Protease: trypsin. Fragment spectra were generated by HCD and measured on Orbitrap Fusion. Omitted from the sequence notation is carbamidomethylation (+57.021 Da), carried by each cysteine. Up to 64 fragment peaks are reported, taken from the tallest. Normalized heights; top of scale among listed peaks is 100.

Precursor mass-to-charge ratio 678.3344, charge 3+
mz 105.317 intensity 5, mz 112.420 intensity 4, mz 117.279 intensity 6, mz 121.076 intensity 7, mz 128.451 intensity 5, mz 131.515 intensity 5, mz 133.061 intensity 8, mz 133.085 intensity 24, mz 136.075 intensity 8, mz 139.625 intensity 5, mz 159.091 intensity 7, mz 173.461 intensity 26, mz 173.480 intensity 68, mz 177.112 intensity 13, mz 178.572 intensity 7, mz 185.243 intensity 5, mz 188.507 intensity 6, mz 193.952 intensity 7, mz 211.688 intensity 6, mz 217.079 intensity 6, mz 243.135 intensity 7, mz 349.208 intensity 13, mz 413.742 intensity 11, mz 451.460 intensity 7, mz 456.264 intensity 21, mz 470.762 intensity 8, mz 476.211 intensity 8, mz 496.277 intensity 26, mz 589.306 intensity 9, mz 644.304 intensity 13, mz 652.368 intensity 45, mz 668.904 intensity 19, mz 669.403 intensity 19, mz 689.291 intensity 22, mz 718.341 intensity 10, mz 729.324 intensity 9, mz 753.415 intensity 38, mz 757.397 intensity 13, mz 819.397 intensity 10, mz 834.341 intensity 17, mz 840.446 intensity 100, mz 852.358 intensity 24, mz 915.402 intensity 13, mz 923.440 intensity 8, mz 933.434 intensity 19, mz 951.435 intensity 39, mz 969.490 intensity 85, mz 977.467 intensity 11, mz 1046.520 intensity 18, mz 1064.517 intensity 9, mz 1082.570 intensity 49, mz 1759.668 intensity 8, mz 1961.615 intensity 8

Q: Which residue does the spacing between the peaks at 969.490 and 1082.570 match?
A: The distance between the peaks is 113.080, which fits the residue mass of leucine or isoleucine (L/I), 113.084.

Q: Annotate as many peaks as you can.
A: y3 +TTK at 349.208 | y4 +F at 496.277 | y6 +GV at 652.368 | y7 +T at 753.415 | y8 +S at 840.446 | y9 +E at 969.490 | y10 +I at 1082.570 | b7 at 689.291 | b8 +Y at 852.358 | b8-18 at 834.341 | IE internal at 243.135 | Y immonium at 136.075 | W immonium at 159.091

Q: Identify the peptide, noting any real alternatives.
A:
1. WSTAGADYVIESTGVFTTK, probability 99%

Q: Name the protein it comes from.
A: Glyceraldehyde-3-phosphate dehydrogenase (SJAG_06621, T0S2Y8), residues 87 to 105 (other genes whose proteins hold it: 2).

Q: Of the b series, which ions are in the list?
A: b7 and b8.

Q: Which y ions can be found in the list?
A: y3, y4, y6, y7, y8, y9 and y10.